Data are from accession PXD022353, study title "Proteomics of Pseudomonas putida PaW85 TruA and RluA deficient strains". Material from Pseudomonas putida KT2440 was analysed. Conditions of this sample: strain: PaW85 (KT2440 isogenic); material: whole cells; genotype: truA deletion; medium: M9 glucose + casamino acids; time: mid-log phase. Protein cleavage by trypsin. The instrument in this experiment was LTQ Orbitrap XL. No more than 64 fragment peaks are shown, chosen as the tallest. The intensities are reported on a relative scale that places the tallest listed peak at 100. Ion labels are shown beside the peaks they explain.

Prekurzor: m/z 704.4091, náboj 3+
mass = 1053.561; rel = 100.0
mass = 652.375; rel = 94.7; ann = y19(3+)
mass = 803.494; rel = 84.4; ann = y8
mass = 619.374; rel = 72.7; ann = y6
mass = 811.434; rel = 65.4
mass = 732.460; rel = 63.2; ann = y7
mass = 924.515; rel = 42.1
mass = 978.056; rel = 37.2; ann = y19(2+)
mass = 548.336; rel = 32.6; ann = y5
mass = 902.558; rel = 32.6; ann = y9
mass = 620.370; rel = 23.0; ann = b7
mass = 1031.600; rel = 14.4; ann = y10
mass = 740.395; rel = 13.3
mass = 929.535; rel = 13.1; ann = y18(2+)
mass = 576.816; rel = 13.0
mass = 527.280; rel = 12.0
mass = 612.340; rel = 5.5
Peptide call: GVPPGVIFEALEVALATATKK (probable, 90%)
PTMs: none; Chemical formula: C98H163N23O28; Calculated monoisotopic mass: 2110.2038 Da; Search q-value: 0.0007; Protein match: Transcription termination/antitermination protein NusA (nusA, Q88DV6); Position in protein: 17-37; Organism: Pseudomonas putida; Measured neutral mass: 2110.205 Da; Order taken from the database: G1-V2, P4-I7, F8-L11, T17-K21